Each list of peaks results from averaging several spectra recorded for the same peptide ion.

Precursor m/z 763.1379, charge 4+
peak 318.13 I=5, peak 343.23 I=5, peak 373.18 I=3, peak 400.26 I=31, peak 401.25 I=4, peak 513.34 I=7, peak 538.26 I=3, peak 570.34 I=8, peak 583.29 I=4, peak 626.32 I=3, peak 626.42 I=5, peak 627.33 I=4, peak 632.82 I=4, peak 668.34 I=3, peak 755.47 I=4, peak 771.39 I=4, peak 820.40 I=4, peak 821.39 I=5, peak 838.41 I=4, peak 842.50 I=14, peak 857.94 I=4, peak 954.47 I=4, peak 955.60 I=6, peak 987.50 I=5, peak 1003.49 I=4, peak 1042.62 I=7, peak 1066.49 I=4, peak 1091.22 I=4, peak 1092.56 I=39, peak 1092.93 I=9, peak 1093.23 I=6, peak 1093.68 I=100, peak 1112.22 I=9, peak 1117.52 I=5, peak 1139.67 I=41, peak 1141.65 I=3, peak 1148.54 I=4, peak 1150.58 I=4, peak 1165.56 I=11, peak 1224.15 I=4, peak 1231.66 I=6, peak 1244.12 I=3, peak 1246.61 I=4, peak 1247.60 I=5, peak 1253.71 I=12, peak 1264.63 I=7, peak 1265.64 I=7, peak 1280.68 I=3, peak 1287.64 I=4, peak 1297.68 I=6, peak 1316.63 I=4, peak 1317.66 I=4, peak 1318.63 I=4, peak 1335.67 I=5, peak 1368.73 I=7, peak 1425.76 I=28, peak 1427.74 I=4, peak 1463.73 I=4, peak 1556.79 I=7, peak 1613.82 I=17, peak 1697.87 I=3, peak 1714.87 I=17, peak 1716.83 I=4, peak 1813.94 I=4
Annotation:
343.23  y3
400.26  y4
401.25  y4 isotope
513.34  y5
570.34  y11++
626.42  y6
627.33  int(PSLSEL)
755.47  y7
842.50  y8
955.60  y9
1003.49  b10-H2O
1042.62  y10
1092.56  b11
1139.67  y11
1253.71  y12
1368.73  y13
1425.76  y14
Assignment: FFNSVGGNVVAQVTGM[Oxidation]GDNPSLSELIGPVK (prob. 0.90)
Calculated mass: 3048.5226 Da
Explained intensity: 40%
Protein's organism: Escherichia coli
Residues whose order the peaks leave open: F1-A11, Q12-M16, P28-K30

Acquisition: The sample was taken from Escherichia coli. Fragmentation = HCD.